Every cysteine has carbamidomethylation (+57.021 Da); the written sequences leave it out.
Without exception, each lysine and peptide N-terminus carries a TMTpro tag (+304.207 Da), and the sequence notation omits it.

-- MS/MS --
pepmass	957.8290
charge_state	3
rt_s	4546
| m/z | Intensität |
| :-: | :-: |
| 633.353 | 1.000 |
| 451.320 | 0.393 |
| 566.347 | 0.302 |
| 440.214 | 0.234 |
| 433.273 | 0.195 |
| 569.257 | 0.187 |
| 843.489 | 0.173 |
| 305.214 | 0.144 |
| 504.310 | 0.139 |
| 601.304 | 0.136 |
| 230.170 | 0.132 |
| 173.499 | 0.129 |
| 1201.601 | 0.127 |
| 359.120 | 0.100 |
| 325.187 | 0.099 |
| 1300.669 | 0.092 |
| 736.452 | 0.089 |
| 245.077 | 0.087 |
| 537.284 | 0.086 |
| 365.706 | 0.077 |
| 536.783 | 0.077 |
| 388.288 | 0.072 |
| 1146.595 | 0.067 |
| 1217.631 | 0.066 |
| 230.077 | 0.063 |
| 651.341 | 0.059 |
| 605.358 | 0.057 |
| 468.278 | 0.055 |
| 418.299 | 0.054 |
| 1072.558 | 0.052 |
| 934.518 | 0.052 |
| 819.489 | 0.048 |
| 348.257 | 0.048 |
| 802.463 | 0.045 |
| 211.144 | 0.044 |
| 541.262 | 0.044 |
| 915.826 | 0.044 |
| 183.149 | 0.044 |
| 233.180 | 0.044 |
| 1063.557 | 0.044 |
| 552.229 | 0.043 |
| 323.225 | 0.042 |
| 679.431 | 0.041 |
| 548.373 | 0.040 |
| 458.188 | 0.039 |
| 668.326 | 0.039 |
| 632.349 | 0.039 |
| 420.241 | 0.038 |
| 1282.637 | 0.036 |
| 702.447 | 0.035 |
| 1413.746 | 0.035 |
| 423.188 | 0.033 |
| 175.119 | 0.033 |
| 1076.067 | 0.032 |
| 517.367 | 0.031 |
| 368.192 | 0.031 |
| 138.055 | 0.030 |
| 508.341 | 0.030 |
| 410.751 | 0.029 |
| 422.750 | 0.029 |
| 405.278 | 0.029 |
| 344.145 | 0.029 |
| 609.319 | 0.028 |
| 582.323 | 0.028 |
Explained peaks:
mz,ion
451.320,y1
566.347,y2
679.431,y3
736.452,y4
433.273,b1
504.310,b2
633.353,b3
843.489,b5
1072.558,b7
1201.601,b8
1300.669,b9
1413.746,b10
819.489,y5-64
934.518,y6-64
1063.557,y7-64
405.278,a1
605.358,a3
183.149,int(PL-28)
211.144,int(PL)
230.077,int(ND)
245.077,int(DE)
325.187,int(PLN)
344.145,int(DEV)
359.120,int(NDE)
440.214,int(PLND)
458.188,int(NDEV)
569.257,int(PLNDE)
668.326,int(PLNDEV)
305.214,cleaved tag
What it could be:
- QAEPLNDEVLLAM(+15.99)EDM(+15.99)GLDK: confident
PTMs: oxidation on M13 and oxidation on M16
Molecular formula: C110[13C]14H205N25[15N]4O43S2
Calculated monoisotopic mass: 2870.4539 Da
Error: +3.9 ppm
Intensity explained: 68%
Backbone bonds with an ion: 12 of 19
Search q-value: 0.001

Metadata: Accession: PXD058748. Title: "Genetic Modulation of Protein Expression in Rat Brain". This sample is of Rattus norvegicus origin. Sample details: material: whole brain. Digestion protease: trypsin. The instrument was Orbitrap Fusion, and the fragmentation method was HCD.